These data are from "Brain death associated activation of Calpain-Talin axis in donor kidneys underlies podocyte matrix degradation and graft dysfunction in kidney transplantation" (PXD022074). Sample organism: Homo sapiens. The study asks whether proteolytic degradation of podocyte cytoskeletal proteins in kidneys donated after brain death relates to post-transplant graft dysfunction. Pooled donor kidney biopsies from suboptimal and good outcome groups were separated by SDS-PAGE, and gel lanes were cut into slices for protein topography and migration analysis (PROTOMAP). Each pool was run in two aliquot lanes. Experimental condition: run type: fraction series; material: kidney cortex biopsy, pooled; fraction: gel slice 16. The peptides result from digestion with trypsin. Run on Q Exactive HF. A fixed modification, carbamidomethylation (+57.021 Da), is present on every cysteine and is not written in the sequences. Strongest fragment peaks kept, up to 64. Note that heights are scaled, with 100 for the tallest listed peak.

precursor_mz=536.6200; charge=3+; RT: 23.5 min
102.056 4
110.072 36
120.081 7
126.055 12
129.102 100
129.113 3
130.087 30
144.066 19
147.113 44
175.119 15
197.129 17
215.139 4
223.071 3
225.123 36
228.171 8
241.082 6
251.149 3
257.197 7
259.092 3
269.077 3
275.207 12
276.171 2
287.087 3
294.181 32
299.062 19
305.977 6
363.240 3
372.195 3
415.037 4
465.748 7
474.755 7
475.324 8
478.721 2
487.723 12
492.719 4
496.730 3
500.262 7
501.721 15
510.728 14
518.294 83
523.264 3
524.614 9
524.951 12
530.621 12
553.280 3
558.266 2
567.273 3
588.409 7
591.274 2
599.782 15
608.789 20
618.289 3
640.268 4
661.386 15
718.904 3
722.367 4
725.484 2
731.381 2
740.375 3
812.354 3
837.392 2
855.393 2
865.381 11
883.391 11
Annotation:
147.11: y1 +K
275.21: y2 +K
475.32: y4 +TV
588.41: y5 +L
363.24: y6^2+ +H
661.39: y12^2+
718.90: y13^2+ +D
287.09: b2 +[Acetyl]-ED
812.35: b7
883.39: b8 +A
510.73: b9^2+ +H
567.27: b10^2+ +L
731.38: b13^2+ +TVK
129.10: y1-H2O
130.09: y1-NH3
257.20: y2-H2O
269.08: b2-H2O
640.27: b5-H2O
865.38: b8-H2O
501.72: b9-H2O^2+
558.27: b10-H2O^2+
608.79: b11-H2O^2+
722.37: b13-H2O^2+
144.07: a1
259.09: a2
855.39: a8
530.62: prec-H2O^3+
102.06: imm E
110.07: imm H
129.11: imm R
Assignment: [Acetyl]-EDSQRPGAHLTVKK
Estimated probability: 0.80